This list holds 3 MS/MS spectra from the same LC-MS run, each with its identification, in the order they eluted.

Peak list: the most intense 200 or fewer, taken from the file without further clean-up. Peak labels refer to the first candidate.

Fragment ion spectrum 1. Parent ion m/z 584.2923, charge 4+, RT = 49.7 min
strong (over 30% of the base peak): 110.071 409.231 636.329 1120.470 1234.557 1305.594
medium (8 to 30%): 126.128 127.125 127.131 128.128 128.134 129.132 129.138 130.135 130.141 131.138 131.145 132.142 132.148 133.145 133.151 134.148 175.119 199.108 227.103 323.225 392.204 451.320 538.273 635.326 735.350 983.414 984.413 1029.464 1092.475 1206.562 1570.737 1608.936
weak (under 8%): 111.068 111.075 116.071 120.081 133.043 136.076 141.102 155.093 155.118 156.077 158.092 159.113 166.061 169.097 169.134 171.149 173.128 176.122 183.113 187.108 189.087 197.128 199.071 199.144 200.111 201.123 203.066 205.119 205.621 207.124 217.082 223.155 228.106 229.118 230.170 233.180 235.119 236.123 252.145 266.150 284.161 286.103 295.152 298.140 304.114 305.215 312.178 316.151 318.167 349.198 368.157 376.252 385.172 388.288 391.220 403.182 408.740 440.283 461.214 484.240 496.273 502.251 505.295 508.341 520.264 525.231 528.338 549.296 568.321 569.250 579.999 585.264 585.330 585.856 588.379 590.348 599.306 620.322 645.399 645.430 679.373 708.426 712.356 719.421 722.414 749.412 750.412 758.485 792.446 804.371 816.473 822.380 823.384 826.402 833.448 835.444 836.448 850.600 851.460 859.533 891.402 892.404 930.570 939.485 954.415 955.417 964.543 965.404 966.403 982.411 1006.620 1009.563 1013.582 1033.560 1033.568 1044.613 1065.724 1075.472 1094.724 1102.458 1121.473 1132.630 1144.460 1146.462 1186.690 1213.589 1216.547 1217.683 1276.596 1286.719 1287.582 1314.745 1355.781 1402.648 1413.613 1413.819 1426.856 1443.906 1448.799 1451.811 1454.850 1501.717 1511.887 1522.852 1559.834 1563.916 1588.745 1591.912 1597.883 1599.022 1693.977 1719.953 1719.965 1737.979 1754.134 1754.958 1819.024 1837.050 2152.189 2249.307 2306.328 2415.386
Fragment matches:
ion	m/z
y_1	175.119
y_2	312.178
y_3	409.231
y_3^2+	205.119
y_4	538.273
y_5	635.326
y_5^2+	318.167
y_7	835.444
b_1	376.252
b_2	505.295
b_3	620.322
b_4	735.350
b_5	822.380
b_6	982.411
y_1-17	158.092
y_2-17	295.152
y_3-18	391.220
y_3-17	392.204
y_4-18	520.264
b_5-18	804.371
a_6	954.415
int. PVS-18	266.150
int. PVS	284.161
int. PEPH	461.214
immonium H	110.071
immonium C(cam)	133.043
whole tag	305.215
tag reporter	126.128
tag reporter	127.125
tag reporter	127.131
tag reporter	128.128
tag reporter	128.134
tag reporter	129.132
tag reporter	129.138
tag reporter	130.135
tag reporter	130.141
tag reporter	131.138
tag reporter	131.145
tag reporter	132.142
tag reporter	132.148
tag reporter	133.145
tag reporter	133.151
tag reporter	134.148
immonium H iso1	111.075
y_1 iso1	176.122
y_3^2+ iso1	205.621
Call: [TMTpro]-AEDDSC[Carbamidomethyl]HLAPVSIPEPHR - very high
Precursor error: +0.3 ppm

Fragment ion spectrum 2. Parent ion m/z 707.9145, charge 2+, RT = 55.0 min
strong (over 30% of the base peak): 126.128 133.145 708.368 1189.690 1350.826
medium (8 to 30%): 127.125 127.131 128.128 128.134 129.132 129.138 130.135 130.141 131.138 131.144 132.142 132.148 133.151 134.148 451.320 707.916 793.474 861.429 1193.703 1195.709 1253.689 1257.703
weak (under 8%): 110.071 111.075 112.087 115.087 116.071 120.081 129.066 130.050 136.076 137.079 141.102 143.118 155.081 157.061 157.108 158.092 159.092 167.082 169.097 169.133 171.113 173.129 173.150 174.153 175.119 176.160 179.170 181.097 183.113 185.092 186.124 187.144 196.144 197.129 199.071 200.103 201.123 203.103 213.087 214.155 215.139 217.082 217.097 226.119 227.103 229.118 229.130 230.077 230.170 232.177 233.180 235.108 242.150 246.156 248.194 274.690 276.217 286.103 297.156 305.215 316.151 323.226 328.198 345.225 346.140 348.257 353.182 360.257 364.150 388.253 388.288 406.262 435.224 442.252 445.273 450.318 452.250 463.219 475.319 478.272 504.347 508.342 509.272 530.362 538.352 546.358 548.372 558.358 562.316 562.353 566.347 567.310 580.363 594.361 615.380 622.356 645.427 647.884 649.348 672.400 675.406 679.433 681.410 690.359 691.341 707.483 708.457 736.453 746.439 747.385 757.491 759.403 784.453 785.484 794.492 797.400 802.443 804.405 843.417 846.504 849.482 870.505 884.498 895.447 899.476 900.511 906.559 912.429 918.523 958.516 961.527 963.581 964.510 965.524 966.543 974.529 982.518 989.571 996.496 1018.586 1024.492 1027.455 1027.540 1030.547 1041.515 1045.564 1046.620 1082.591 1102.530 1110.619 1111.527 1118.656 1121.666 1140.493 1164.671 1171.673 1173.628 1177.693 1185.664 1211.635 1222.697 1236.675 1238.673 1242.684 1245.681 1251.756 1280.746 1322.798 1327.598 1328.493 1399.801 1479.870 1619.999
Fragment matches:
ion	m/z
y_1	451.320
y_2	566.347
y_3	679.433
y_4	736.453
y_5	793.474
y_6	906.559
y_7	963.581
b_1	452.250
b_2	509.272
b_3	622.356
b_6	849.482
b_7	964.510
y_6-17^2+	445.273
b_3-64	558.358
b_4-64	615.380
b_5-64	672.400
b_6-64	785.484
b_7-64	900.511
a_3	594.361
parent^2+	707.916
whole tag	305.215
tag reporter	126.128
tag reporter	127.125
tag reporter	127.131
tag reporter	128.128
tag reporter	128.134
tag reporter	129.132
tag reporter	129.138
tag reporter	130.135
tag reporter	130.141
tag reporter	131.138
tag reporter	131.144
tag reporter	132.142
tag reporter	132.148
tag reporter	133.145
tag reporter	133.151
tag reporter	134.148
Call: [TMTpro]-M[Oxidation]GIGGLDK[TMTpro] - high
Precursor error: -0.2 ppm

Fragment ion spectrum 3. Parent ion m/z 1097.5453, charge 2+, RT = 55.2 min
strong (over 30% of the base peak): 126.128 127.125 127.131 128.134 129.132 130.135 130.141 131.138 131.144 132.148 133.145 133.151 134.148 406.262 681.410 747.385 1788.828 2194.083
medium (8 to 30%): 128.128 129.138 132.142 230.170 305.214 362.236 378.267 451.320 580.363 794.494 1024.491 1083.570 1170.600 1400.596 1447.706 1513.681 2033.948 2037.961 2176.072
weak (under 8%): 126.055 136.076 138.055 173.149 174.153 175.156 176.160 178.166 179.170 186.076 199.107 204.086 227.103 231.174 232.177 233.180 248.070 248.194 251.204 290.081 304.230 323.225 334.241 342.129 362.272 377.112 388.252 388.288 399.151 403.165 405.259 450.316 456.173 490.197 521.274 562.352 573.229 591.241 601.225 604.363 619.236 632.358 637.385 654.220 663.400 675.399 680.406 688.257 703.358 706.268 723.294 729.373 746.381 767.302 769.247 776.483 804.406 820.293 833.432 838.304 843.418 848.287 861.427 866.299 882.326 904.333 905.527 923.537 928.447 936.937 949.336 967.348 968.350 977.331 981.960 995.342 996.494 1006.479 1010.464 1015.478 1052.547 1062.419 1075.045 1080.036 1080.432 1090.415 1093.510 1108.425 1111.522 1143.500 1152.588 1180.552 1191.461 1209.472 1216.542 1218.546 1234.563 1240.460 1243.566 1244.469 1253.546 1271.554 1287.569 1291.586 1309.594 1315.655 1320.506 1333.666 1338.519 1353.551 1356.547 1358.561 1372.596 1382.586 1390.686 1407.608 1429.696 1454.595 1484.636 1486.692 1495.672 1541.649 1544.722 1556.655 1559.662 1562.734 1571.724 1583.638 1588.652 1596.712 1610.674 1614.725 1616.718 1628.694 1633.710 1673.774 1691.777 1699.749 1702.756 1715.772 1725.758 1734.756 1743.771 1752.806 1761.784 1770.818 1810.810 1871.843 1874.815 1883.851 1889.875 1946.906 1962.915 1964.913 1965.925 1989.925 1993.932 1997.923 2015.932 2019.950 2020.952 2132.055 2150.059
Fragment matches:
ion	m/z
y_1	451.320
y_2	580.363
y_3	681.410
y_4	794.494
y_5	923.537
y_6	1083.570
y_7	1170.600
y_8	1333.666
y_9	1390.686
y_10	1447.706
y_11	1562.734
y_12	1691.777
y_13	1788.828
b_1	406.262
b_3	632.358
b_4	747.385
b_5	804.406
b_6	861.427
b_7	1024.491
b_8	1111.522
b_9	1271.554
b_10	1400.596
b_11	1513.681
b_12	1614.725
b_13	1743.771
y_2-18	562.352
y_3-18	663.400
y_4-18	776.483
y_5-18	905.527
y_7-18	1152.588
y_8-18	1315.655
y_10-18	1429.696
y_11-18	1544.722
y_12-18	1673.774
y_13-18	1770.818
b_4-18	729.373
b_6-18	843.418
b_7-18	1006.479
b_8-18	1093.510
b_9-18	1253.546
b_10-18	1382.586
b_11-18	1495.672
b_12-18	1596.712
b_13-18	1725.758
a_1	378.267
a_3	604.363
a_6	833.432
a_7	996.494
a_9	1243.566
a_10	1372.596
a_13	1715.772
parent	2194.083
int. PE-28	199.107
int. PE	227.103
int. SC[Carbamidomethyl]	248.070
int. C[Carbamidomethyl]E	290.081
int. PED	342.129
int. SC[Carbamidomethyl]E	377.112
int. PEDG	399.151
int. C[Carbamidomethyl]EI	403.165
int. PEDGG	456.173
int. SC[Carbamidomethyl]EI	490.197
int. PEDGGY	619.236
immonium Y	136.076
whole tag	305.214
tag reporter	126.128
tag reporter	127.125
tag reporter	127.131
tag reporter	128.128
tag reporter	128.134
tag reporter	129.132
tag reporter	129.138
tag reporter	130.135
tag reporter	130.141
tag reporter	131.138
tag reporter	131.144
tag reporter	132.142
tag reporter	132.148
tag reporter	133.145
tag reporter	133.151
tag reporter	134.148
Call: [TMTpro]-TPEDGGYSC[Carbamidomethyl]EITEK[TMTpro] - very high
Precursor error: +0.2 ppm

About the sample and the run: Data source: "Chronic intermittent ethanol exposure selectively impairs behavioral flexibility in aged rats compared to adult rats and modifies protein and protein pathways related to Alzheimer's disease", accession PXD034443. Organism of origin: Rattus norvegicus. Sample conditions: material: hippocampus; time: young adult (8 weeks old at start); tmt mix: ethanol gavage and water gavage rats; fraction: 11. The digest was prepared with trypsin. Measurements were performed with Q Exactive HF as the instrument.